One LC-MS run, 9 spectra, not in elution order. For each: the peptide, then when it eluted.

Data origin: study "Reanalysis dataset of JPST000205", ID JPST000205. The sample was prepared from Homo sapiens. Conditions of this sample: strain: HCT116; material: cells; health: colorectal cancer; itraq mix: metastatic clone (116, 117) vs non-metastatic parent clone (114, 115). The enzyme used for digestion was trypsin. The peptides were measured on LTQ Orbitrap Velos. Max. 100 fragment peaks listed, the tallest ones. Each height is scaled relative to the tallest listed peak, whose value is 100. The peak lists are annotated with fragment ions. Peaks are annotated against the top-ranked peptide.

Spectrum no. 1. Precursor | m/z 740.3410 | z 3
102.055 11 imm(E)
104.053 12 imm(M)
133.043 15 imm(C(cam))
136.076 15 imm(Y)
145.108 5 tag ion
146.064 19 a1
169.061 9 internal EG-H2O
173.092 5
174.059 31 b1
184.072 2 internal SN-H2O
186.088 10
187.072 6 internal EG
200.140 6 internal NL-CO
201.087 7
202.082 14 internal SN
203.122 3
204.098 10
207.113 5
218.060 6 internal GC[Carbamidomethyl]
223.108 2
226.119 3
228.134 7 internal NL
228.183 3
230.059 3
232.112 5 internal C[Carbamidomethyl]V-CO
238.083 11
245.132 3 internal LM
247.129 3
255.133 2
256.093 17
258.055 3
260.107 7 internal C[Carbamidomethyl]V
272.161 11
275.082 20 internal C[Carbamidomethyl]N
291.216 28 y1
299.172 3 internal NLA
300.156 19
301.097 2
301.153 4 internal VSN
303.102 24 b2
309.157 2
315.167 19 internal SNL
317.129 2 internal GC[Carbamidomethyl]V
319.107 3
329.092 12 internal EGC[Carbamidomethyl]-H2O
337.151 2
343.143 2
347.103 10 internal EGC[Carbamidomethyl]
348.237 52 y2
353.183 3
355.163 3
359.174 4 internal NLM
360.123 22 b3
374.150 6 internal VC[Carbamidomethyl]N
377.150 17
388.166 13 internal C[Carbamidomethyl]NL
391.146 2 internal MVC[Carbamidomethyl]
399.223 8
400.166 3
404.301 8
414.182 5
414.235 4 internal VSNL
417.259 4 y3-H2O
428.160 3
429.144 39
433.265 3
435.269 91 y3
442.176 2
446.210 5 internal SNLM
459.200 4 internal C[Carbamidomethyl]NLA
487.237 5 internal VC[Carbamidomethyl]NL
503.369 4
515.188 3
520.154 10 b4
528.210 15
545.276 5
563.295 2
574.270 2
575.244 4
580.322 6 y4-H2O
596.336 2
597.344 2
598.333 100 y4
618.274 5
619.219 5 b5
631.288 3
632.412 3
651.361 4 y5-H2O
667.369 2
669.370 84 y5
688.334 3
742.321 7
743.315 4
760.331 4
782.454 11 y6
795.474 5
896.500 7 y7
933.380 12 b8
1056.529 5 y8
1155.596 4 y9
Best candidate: [Acetyl]-MEGC[Carbamidomethyl]VSNLMVC[Carbamidomethyl]NLAYSGK[iTRAQ4plex]
Confidence in the match: 0.99
Elution time: 107.2 minutes

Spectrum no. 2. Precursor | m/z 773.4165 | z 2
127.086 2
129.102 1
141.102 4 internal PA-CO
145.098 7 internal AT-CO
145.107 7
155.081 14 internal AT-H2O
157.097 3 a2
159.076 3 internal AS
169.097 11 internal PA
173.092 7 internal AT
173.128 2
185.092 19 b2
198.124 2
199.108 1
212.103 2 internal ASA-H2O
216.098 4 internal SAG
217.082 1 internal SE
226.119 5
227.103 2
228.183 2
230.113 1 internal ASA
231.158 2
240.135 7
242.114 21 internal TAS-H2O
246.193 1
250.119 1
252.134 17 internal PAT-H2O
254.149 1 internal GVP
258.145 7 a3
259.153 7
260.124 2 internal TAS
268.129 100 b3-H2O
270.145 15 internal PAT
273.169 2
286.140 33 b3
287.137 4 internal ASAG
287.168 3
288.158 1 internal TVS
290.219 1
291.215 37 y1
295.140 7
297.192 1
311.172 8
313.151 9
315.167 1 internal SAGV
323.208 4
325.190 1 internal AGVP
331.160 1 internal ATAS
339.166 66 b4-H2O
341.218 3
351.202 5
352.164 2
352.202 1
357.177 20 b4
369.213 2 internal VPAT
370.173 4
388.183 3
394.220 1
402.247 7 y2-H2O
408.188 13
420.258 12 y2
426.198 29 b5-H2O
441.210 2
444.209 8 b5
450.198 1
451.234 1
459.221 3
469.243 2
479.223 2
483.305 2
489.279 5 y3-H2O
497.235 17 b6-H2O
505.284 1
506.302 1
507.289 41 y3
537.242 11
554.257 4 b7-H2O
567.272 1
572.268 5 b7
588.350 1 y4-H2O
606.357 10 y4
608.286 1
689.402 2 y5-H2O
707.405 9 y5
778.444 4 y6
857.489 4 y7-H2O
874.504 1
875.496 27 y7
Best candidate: [Acetyl]-AATASAGVPATVSEK[iTRAQ4plex]
Confidence in the match: 0.99
Elution time: 47.8 minutes

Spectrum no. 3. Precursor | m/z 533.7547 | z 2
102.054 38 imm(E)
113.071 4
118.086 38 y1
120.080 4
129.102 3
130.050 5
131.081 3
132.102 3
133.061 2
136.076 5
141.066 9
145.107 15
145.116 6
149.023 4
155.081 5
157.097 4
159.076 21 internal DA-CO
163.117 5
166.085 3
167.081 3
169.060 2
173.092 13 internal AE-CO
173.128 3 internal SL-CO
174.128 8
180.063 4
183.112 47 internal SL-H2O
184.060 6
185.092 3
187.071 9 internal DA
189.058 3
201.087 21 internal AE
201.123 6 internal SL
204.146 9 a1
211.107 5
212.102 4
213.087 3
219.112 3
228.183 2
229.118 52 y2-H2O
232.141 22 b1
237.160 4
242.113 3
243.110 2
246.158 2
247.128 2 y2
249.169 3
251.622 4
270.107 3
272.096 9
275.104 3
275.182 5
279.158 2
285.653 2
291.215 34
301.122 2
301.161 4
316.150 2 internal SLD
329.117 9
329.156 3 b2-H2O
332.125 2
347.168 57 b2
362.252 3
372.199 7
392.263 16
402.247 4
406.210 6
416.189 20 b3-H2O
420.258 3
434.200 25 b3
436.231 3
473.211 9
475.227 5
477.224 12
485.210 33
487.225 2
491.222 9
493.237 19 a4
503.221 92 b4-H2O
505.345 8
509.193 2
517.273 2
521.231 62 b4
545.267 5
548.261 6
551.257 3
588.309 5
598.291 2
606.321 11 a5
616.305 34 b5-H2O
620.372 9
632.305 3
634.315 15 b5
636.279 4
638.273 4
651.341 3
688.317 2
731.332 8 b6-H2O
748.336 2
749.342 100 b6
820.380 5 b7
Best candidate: [iTRAQ4plex]-SDSSLDAEV
Confidence in the match: 0.99
Elution time: 42.6 minutes

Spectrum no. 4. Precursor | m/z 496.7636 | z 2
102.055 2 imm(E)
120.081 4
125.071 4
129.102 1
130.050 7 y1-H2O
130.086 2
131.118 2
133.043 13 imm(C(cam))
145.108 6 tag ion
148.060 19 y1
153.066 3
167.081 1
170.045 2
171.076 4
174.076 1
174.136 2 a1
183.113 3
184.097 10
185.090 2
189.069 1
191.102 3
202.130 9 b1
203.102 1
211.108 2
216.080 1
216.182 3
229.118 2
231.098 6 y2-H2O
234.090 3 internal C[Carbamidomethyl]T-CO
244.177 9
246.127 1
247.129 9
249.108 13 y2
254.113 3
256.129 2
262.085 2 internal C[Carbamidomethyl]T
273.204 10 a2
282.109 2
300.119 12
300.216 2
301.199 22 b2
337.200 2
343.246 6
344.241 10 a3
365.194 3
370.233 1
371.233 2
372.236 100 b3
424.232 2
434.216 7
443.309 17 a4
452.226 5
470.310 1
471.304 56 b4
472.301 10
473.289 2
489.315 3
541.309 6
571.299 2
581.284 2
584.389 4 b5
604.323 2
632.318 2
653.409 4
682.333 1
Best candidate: [iTRAQ4plex]-GVAVLC[Carbamidomethyl]TE
Confidence in the match: 0.99
Elution time: 50.7 minutes

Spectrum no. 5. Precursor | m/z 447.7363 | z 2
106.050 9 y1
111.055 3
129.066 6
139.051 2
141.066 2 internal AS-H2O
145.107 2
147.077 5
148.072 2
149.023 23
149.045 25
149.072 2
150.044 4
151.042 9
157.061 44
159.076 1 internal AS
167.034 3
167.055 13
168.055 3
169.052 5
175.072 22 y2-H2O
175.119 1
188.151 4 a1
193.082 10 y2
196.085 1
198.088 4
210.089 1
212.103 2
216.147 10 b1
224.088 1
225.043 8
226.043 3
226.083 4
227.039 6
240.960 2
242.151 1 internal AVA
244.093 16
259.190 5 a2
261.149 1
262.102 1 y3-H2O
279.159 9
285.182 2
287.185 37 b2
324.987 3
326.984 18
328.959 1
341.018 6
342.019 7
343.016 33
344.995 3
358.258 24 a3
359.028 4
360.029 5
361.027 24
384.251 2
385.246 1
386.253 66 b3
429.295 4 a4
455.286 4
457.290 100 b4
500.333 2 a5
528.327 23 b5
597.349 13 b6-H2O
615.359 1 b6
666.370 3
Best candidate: [iTRAQ4plex]-AAVAASSSS
Confidence in the match: 0.99
Elution time: 7.4 minutes

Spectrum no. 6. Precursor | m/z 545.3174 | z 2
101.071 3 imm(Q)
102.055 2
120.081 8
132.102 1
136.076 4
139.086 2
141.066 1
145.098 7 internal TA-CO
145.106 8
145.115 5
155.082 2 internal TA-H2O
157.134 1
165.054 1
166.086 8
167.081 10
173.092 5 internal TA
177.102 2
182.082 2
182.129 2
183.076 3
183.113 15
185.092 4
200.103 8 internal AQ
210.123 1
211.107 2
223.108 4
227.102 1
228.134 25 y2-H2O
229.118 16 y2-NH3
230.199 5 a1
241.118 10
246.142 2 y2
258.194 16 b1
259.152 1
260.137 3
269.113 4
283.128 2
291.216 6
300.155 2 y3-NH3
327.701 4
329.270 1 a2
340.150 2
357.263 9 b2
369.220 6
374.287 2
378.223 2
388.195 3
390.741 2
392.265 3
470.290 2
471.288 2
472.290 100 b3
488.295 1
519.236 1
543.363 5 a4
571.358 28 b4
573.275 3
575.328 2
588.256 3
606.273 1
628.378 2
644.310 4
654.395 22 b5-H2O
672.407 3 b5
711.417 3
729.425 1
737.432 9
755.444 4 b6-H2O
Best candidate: [iTRAQ4plex]-LVDVTTAQV
Confidence in the match: 0.99
Elution time: 69.2 minutes

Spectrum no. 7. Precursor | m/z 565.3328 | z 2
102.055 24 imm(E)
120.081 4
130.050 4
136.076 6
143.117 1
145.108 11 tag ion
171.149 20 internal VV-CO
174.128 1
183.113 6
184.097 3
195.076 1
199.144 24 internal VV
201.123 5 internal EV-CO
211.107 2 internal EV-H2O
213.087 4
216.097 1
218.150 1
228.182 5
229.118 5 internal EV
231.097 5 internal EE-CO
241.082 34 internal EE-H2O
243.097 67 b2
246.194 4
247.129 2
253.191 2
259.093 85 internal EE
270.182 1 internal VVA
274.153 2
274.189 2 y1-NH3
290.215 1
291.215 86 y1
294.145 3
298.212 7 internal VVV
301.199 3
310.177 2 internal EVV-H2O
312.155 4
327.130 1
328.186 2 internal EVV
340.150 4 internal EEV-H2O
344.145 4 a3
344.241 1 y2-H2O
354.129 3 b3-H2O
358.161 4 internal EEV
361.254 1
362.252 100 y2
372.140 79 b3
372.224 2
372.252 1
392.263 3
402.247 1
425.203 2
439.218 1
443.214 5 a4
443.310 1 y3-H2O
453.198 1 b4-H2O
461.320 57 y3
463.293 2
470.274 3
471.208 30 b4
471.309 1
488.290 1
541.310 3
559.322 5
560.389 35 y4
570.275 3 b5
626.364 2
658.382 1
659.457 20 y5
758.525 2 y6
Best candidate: [Acetyl]-AEEVVVVAK[iTRAQ4plex]
Confidence in the match: 0.99
Elution time: 61.6 minutes

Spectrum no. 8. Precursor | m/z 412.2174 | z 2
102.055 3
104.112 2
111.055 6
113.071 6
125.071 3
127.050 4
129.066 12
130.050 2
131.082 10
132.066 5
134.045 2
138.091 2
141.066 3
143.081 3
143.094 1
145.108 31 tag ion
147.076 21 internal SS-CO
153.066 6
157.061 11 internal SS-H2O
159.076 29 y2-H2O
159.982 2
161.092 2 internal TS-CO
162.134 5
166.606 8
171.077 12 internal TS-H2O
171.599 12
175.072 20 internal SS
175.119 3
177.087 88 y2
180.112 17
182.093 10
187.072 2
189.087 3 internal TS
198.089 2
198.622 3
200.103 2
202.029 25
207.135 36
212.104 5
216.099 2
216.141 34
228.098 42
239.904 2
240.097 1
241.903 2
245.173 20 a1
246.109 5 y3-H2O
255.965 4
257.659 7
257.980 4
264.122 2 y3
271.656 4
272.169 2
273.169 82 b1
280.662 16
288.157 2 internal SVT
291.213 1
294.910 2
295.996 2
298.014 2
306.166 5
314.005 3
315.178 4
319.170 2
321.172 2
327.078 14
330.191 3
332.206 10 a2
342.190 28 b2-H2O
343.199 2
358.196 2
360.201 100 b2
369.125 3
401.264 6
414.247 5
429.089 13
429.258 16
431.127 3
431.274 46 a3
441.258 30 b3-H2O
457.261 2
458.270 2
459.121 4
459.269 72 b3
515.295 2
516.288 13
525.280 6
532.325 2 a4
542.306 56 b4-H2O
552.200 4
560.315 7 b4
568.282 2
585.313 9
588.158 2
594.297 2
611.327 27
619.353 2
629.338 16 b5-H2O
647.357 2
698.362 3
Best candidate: [iTRAQ4plex]-QSVTSSA
Confidence in the match: 0.95
Elution time: 8.4 minutes

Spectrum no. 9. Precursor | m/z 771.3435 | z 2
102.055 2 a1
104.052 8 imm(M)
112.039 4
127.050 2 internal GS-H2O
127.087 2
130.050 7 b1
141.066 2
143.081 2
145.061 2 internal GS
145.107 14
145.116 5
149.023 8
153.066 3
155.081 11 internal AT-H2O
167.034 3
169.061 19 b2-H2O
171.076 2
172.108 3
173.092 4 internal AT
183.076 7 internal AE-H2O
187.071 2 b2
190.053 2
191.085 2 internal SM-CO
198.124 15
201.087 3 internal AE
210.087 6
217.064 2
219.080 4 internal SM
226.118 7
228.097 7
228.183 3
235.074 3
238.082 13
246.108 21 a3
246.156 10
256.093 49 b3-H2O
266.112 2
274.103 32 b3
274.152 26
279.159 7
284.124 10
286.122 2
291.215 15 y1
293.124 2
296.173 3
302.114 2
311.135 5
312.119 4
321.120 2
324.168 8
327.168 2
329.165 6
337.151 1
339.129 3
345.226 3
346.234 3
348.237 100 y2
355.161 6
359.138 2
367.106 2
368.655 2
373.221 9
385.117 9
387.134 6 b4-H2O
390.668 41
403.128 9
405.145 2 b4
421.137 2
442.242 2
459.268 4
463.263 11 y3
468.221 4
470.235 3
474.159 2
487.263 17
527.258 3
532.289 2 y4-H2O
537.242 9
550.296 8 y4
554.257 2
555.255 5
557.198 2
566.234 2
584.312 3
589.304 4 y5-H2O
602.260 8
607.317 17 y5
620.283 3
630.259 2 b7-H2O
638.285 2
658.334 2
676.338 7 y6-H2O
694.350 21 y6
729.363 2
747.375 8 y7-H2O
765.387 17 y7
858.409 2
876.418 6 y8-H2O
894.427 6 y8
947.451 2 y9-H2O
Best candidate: [Acetyl]-SGSMATAEASGSDGK[iTRAQ4plex]
Confidence in the match: 0.99
Elution time: 17.6 minutes